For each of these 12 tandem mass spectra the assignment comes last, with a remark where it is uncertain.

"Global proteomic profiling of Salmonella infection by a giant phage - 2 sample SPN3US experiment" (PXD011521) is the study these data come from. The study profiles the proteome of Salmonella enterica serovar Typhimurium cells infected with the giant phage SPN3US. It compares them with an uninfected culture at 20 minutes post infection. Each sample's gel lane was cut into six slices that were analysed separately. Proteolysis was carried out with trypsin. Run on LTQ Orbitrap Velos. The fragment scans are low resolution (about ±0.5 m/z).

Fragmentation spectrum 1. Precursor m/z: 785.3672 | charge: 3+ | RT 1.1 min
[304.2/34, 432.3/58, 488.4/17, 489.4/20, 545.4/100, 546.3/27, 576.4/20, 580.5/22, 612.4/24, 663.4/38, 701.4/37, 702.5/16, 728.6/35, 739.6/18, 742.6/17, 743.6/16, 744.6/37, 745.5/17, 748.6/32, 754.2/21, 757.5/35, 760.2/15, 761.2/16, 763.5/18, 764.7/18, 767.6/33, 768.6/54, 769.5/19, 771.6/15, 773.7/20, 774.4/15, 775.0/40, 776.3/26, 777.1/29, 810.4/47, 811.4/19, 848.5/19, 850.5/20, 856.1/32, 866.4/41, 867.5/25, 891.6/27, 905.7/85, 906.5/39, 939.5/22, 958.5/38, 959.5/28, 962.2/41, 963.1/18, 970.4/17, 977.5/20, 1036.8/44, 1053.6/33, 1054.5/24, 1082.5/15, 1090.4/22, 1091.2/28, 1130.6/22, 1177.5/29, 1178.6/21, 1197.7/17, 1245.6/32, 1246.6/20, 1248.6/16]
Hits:
#1 M[Dioxidation]PSAVGYQPTLAEEM[Oxidation]GVLQER (prob. 0.75)
What each peak is: 545.4 -> y_4, 905.7 -> b_17++, 432.3 -> y_3, 962.2 -> b_18++, 866.4 -> b_8, 701.4 -> y_6, 304.2 -> y_2, 856.1 -> b_16++, 1177.5 -> y_10 or b_11, 546.3 -> y_4 M+1, 867.5 -> b_8 M+1, 580.5 -> b_11-H2O++ or y_10-H2O++, 754.2 -> b_14++, 489.4 -> y_8++, 977.5 -> y_8, 848.5 -> y_7, 702.5 -> y_6 M+1, 1248.6 -> b_12

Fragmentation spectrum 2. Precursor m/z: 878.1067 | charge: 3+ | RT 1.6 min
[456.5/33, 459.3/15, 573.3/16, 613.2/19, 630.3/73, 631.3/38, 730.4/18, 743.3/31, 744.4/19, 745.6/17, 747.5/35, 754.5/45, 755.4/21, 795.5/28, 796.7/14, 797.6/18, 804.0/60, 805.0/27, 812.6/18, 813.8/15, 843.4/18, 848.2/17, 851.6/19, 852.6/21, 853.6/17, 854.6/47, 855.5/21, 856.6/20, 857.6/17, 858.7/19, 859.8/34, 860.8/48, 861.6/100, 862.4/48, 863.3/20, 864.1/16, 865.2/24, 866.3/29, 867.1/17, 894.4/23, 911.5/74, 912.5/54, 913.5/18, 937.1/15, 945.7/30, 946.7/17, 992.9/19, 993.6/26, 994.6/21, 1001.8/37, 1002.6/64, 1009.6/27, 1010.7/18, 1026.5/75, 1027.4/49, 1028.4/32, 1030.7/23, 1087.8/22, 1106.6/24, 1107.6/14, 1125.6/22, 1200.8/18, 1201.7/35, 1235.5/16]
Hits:
#1 AHDINLTDLLEE[Methyl]EVDPALGNGGLGR (prob. 0.15)
#2 AHDINLTDLLEEE[Methyl]VDPALGNGGLGR (prob. 0.15)
#3 AHDINLTDLLE[Methyl]EEVDPALGNGGLGR (prob. 0.05)
The peaks do not settle the modification site.
What each peak is for the first candidate: 861.6 -> b_15++, 1026.5 -> y_11, 911.5 -> y_10, 630.3 -> y_7, 804.0 -> b_14++, 912.5 -> y_10 M+1, 1027.4 -> y_11 M+1, 854.6 -> y_24+++, 754.5 -> b_13++, 631.3 -> y_7 M+1, 1001.8 -> b_18++, 456.5 -> y_10++, 743.3 -> y_8, 945.7 -> b_17++, 1009.6 -> y_11-NH3, 1106.6 -> b_10, 894.4 -> y_10-NH3, 1030.7 -> b_19++, 1125.6 -> y_12, 1087.8 -> b_20++, 613.2 -> y_7-NH3, 744.4 -> y_8 M+1, 1010.7 -> y_11-NH3 M+1, 1235.5 -> b_11, 573.3 -> y_6, 459.3 -> y_5, 1107.6 -> b_10 M+1

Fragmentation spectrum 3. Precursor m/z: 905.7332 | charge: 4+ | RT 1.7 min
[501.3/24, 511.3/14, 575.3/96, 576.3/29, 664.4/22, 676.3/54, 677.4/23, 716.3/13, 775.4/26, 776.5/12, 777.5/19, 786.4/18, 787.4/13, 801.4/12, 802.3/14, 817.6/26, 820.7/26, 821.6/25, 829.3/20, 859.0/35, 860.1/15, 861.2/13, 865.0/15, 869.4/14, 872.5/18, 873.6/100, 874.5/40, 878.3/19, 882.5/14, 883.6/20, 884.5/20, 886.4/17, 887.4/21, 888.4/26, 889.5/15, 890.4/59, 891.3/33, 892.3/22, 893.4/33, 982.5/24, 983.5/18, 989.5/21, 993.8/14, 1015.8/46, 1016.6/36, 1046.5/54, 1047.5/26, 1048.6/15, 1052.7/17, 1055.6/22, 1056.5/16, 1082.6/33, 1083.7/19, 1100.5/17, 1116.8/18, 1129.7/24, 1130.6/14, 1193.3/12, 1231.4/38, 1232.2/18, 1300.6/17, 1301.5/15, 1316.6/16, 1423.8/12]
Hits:
#1 ITLQN[Deamidated]GKLNVPENPIIPFIEGDGIGVDVTPAM[Oxidation]LK (prob. 0.55)
#2 ITLQN[Deamidated]GKLNVPENPIIPFIEGDGIGVDVTP[Oxidation]AMLK (prob. 0.10)
#3 ITLQ[Deamidated]NGKLNVPENPIIPFIEGDGIGVDVTPAM[Oxidation]LK (prob. 0.10)
#4 ITLQNGKLN[Deamidated]VPENPIIPFIEGDGIGVDVTPAM[Oxidation]LK (prob. 0.05)
The peaks do not settle the modification site.
What each peak is for the first candidate: 873.6 -> b_16++, 575.3 -> y_5, 890.4 -> y_8, 676.3 -> y_6, 1046.5 -> y_10, 1231.4 -> b_23++, 891.3 -> y_8 M+1, 1082.6 -> b_10, 576.3 -> y_5 M+1, 775.4 -> y_7, 1047.5 -> y_10 M+1, 677.4 -> y_6 M+1, 989.5 -> y_9, 1083.7 -> b_10 M+1, 1116.8 -> b_20++, 869.4 -> b_8, 776.5 -> y_7 M+1

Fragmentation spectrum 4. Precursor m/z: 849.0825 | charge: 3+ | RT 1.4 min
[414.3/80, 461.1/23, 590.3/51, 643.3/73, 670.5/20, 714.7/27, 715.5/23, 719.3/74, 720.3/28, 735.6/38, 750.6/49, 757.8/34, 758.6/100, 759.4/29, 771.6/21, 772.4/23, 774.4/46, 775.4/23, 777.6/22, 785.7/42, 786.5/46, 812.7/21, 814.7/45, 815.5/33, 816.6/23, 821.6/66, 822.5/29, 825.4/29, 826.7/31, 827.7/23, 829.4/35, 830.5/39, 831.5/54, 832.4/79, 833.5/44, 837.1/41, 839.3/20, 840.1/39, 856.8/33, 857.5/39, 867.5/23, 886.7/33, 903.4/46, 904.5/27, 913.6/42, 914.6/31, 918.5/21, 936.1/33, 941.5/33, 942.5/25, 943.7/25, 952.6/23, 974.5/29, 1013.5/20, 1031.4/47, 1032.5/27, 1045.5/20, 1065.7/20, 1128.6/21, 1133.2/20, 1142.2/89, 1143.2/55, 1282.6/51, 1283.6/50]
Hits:
#1 VTQQN[Deamidated]ASLVEESAAAAAALEEQASR (prob. 0.30)
#2 VTQ[Deamidated]QNASLVEESAAAAAALEEQASR (prob. 0.25)
#3 VTQQ[Deamidated]NASLVEESAAAAAALEEQASR (prob. 0.25)
#4 VTQQNASLVEESAAAAAALEEQASR isolated at M+1 (prob. 0.05)
What each peak is for the first candidate: 832.4 -> y_7, 719.3 -> y_6, 643.3 -> b_6, 590.3 -> y_5, 786.5 -> b_16++, 903.4 -> y_8, 833.5 -> y_7 M+1, 857.5 -> b_18++, 974.5 -> y_9, 825.4 -> b_8-H2O, 720.3 -> y_6 M+1, 904.5 -> y_8 M+1, 777.6 -> b_16-H2O++, 1045.5 -> y_10 or y_21++

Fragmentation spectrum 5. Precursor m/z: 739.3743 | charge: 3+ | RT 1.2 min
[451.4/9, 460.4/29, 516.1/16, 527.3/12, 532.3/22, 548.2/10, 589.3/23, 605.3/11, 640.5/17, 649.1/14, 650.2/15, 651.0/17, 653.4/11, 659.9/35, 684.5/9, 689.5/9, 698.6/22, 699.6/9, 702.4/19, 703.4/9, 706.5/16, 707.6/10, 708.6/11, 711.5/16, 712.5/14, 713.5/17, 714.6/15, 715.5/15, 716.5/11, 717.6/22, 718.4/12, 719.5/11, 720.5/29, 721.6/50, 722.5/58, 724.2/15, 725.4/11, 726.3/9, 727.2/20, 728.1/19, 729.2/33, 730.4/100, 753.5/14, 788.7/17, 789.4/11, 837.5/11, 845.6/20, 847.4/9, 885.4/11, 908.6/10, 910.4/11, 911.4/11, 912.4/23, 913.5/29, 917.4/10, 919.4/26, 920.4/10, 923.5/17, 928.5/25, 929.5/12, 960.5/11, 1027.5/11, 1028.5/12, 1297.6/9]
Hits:
#1 GEAIGVIAAQ[Deamidated]SIGEP[Oxidation]GTQLTMR (prob. 0.55)
#2 GEAIGVIAAQ[Deamidated]SIGEPGTQLTM[Oxidation]R (prob. 0.15)
The peaks do not settle the modification site.
What each peak is for the first candidate: 919.4 -> y_8, 845.6 -> y_16++, 640.5 -> b_7 or b_14-H2O++, 923.5 -> y_18++, 711.5 -> b_8, 753.5 -> y_14++, 527.3 -> b_6, 911.4 -> b_10, 653.4 -> y_12++, 920.4 -> y_8 M+1, 1297.6 -> b_14

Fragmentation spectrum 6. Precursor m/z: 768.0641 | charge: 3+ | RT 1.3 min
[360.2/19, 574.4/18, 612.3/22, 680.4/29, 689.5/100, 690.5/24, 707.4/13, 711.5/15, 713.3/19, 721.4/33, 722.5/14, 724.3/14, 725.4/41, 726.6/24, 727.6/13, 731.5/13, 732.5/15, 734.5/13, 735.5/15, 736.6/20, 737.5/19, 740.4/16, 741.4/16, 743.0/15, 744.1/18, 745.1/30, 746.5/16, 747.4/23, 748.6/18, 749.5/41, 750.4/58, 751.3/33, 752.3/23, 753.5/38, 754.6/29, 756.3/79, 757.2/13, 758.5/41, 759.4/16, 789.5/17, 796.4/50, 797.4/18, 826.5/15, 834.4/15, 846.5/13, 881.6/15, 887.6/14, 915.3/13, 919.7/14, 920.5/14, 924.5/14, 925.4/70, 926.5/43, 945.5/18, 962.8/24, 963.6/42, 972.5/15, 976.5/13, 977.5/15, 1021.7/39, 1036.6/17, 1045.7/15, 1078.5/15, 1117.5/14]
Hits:
#1 VLAEQALAQ[Deamidated]PTTDELM[Oxidation]TLVNK (prob. 0.95)
Modified residues: deamidation on Q9 and oxidation on M16
Precursor mass error: -3.0 ppm
Intensity explained: 41%
What each peak is: 689.5 -> y_12++, 925.4 -> b_9, 796.4 -> b_8, 926.5 -> b_9 M+1, 963.6 -> y_8, 725.4 -> b_7, 1021.7 -> b_19++, 721.4 -> y_6, 726.6 -> b_7 M+1, 612.3 -> b_6, 360.2 -> y_3, 574.4 -> y_5, 797.4 -> b_8 M+1, 945.5 -> y_17++ or y_8-H2O, 789.5 -> y_14++, 834.4 -> y_7, 1078.5 -> y_9, 1045.7 -> y_19++, 881.6 -> y_16++, 722.5 -> y_6 M+1, 707.4 -> b_7-H2O

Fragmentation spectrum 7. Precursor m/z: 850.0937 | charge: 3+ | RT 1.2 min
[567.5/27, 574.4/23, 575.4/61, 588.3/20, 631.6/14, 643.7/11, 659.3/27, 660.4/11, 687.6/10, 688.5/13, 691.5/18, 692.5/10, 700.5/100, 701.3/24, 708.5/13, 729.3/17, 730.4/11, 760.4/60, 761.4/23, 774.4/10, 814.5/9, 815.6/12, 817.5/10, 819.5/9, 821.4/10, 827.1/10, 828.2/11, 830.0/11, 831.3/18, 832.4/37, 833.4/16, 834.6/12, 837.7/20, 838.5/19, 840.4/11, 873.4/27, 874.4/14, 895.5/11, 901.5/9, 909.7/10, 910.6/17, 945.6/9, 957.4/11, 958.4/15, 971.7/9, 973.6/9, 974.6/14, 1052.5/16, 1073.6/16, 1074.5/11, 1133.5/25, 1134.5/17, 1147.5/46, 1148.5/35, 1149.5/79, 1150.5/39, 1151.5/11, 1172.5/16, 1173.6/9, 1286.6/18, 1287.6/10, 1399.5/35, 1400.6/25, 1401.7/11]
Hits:
#1 IELSSAQQTDVNLP[Oxidation]YITADATGPK (prob. 0.35)
What each peak is: 700.5 -> b_13++, 1149.5 -> y_11, 575.4 -> y_11++, 760.4 -> y_8, 1150.5 -> y_11 M+1, 1399.5 -> b_13, 873.4 -> y_9, 659.3 -> y_7, 1400.6 -> b_13 M+1, 761.4 -> y_8 M+1, 588.3 -> y_6, 691.5 -> b_13-H2O++, 1286.6 -> b_12, 910.6 -> y_17++, 729.3 -> b_7, 1073.6 -> b_10, 1172.5 -> b_11, 958.4 -> b_9, 974.6 -> y_18++, 874.4 -> y_9 M+1, 1074.5 -> b_10 M+1, 660.4 -> y_7 M+1, 643.7 -> b_12++, 840.4 -> b_8-NH3, 1287.6 -> b_12 M+1, 1173.6 -> b_11 M+1, 945.6 -> b_17++

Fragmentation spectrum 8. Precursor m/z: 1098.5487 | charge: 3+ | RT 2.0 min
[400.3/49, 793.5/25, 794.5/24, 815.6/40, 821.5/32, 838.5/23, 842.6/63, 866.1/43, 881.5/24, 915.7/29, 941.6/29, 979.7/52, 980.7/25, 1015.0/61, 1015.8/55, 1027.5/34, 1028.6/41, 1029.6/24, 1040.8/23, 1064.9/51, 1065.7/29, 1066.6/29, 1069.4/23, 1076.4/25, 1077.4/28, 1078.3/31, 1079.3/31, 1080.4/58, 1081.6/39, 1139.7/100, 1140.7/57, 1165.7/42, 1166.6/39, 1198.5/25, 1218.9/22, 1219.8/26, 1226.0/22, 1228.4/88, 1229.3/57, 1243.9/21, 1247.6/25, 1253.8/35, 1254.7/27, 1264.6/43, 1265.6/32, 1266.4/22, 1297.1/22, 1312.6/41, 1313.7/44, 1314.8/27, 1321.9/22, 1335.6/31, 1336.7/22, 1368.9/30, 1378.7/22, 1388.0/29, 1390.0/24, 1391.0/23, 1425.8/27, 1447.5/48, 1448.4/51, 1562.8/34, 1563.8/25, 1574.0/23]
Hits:
#1 GVSFFNSVGGNVVAQVTGM[Oxidation]GDNPSLSELIGPVK isolated at M+1 (prob. 0.75)
#2 GVSFFNSVGGN[Deamidated]VVAQVTGM[Oxidation]GDNPSLSELIGPVK (prob. 0.05)
#3 GVSFFNSVGGNVVAQ[Deamidated]VTGM[Oxidation]GDNPSLSELIGPVK (prob. 0.05)
What each peak is for the first candidate: 1139.7 -> y_11, 1228.4 -> y_25++, 842.6 -> y_8, 1015.0 -> y_20++, 1140.7 -> y_11 M+1, 979.7 -> y_19++, 1064.9 -> y_21++, 400.3 -> y_4, 1447.5 -> b_29++, 866.1 -> y_17++, 1264.6 -> b_13, 1165.7 -> b_12, 815.6 -> y_16++, 1253.8 -> y_12, 1562.8 -> b_16, 1265.6 -> b_13 M+1, 1368.9 -> y_13, 915.7 -> y_18++, 1077.4 -> b_22++, 1425.8 -> y_14, 1254.7 -> y_12 M+1, 1563.8 -> b_16 M+1, 1247.6 -> b_13-NH3, 838.5 -> b_8, 1574.0 -> b_32++, 1226.0 -> b_25++

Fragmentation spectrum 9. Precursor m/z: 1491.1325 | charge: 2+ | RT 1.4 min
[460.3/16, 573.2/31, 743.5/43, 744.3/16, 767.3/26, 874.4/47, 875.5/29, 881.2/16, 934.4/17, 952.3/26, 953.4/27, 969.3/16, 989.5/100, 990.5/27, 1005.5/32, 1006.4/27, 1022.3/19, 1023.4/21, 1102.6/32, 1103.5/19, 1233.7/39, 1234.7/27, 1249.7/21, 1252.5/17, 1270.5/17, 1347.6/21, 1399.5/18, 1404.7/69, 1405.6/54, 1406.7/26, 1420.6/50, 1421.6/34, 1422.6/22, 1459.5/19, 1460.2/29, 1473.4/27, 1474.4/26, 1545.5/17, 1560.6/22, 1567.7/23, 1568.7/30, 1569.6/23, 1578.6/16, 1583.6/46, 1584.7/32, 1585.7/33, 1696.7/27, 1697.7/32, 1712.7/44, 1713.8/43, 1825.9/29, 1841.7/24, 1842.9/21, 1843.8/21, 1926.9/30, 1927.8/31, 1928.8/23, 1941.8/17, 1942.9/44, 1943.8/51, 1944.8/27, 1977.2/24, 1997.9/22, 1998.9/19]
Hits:
#1 AGDGN[Deamidated]YGYNAATEEYGNMIDMGILDPTK (prob. 0.55)
#2 AGDGNYGYN[Deamidated]AATEEYGNMIDMGILDPTK (prob. 0.35)
What each peak is for the first candidate: 989.5 -> y_9, 1404.7 -> y_13, 1405.6 -> y_13 M+1, 874.4 -> y_8, 743.5 -> y_7, 1233.7 -> y_11, 1102.6 -> y_10, 1697.7 -> y_15 M+1, 573.2 -> y_5, 1927.8 -> y_17 M+1, 1926.9 -> y_17, 875.5 -> y_8 M+1, 1825.9 -> y_16, 1696.7 -> y_15, 990.5 -> y_9 M+1, 1234.7 -> y_11 M+1, 1567.7 -> y_14, 1997.9 -> y_18, 1560.6 -> b_15-NH3, 1347.6 -> y_12, 1103.5 -> y_10 M+1, 1998.9 -> y_18 M+1, 744.3 -> y_7 M+1, 460.3 -> y_4

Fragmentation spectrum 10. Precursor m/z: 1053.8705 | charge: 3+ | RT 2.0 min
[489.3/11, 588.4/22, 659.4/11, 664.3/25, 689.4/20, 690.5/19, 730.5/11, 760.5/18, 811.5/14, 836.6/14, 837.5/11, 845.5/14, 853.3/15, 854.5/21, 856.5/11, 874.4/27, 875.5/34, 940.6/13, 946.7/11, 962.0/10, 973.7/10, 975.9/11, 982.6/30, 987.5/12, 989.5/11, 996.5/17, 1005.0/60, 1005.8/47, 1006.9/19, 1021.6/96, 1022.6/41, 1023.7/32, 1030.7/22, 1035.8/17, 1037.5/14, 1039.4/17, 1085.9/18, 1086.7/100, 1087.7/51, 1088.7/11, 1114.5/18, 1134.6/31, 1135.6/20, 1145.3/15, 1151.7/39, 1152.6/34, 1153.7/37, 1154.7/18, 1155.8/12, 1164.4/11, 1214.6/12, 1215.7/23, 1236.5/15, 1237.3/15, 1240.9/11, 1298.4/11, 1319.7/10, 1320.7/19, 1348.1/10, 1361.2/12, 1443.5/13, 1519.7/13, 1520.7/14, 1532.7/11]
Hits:
#1 FLYDTN[Deamidated]VGAGLPVIENLQNLLNAGDELQK (prob. 0.70)
What each peak is: 1021.6 -> b_19-H2O++ or b_10-H2O, 1005.0 -> y_18++, 1153.7 -> y_22++, 1134.6 -> b_11-H2O or b_21-H2O++, 982.6 -> b_9, 874.4 -> y_8, 1030.7 -> b_19++, 854.5 -> b_7, 689.4 -> y_6, 1320.7 -> a_13, 760.5 -> y_7, 1039.4 -> b_10, 1236.5 -> b_23++, 853.3 -> b_16++, 1443.5 -> b_27++, 987.5 -> y_9, 1214.6 -> y_11, 856.5 -> y_8-H2O, 973.7 -> b_18++

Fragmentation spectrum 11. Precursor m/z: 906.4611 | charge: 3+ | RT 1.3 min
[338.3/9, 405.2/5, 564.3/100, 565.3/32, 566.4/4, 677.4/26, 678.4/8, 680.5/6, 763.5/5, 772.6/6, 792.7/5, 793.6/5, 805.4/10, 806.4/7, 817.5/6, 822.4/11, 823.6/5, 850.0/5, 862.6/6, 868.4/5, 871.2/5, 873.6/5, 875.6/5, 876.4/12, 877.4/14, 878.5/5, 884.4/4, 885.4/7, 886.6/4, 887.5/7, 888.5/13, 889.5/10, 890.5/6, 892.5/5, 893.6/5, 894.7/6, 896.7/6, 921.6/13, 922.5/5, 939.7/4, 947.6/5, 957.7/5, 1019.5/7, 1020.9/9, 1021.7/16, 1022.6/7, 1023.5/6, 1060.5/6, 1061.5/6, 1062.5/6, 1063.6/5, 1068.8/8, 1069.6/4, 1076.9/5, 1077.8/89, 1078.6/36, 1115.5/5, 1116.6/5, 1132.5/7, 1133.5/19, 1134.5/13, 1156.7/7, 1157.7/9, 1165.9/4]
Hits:
#1 LYQPQ[Deamidated]DATTNPSLILNAAQIPEYR (prob. 0.55)
#2 LYQ[Deamidated]PQDATTNPSLILNAAQIPEYR (prob. 0.25)
The peaks do not settle the modification site.
What each peak is for the first candidate: 564.3 -> y_4, 1077.8 -> b_20++, 565.3 -> y_4 M+1, 677.4 -> y_5, 1133.5 -> b_10, 877.4 -> b_16-H2O++ or b_16-NH3++, 1134.5 -> b_10 M+1, 921.6 -> b_17++, 876.4 -> y_7, 805.4 -> y_6, 338.3 -> y_2, 1020.9 -> b_19++, 1068.8 -> b_20-H2O++, 678.4 -> y_5 M+1, 1019.5 -> b_9, 1061.5 -> y_9, 817.5 -> b_7, 1115.5 -> b_10-H2O, 405.2 -> b_3, 947.6 -> y_8, 850.0 -> y_15++

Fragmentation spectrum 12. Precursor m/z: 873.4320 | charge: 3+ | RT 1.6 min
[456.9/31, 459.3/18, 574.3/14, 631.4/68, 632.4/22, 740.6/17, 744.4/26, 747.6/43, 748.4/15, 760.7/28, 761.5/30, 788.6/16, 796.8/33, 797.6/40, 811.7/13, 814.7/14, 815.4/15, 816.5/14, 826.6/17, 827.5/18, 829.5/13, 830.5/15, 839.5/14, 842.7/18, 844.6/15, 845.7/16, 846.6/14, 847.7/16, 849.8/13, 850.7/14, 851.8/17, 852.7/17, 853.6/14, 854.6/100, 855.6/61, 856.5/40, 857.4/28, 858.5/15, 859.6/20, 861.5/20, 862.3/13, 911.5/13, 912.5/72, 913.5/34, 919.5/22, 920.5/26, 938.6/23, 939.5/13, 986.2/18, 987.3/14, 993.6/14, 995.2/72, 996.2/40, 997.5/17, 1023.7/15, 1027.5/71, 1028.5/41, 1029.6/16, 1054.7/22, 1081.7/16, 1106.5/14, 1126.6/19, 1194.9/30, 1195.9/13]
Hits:
#1 AHDINLTNLLEEEVDPALGN[Deamidated]GGLGR (prob. 0.65)
What each peak is: 912.5 -> y_10, 1027.5 -> y_11, 631.4 -> y_7, 1028.5 -> y_11 M+1, 797.6 -> y_9-H2O, 913.5 -> y_10 M+1, 796.8 -> b_14++, 456.9 -> y_10++, 744.4 -> y_8, 632.4 -> y_7 M+1, 861.5 -> b_8-H2O or y_17-H2O++, 1126.6 -> y_12, 459.3 -> y_5, 815.4 -> y_9, 574.3 -> y_6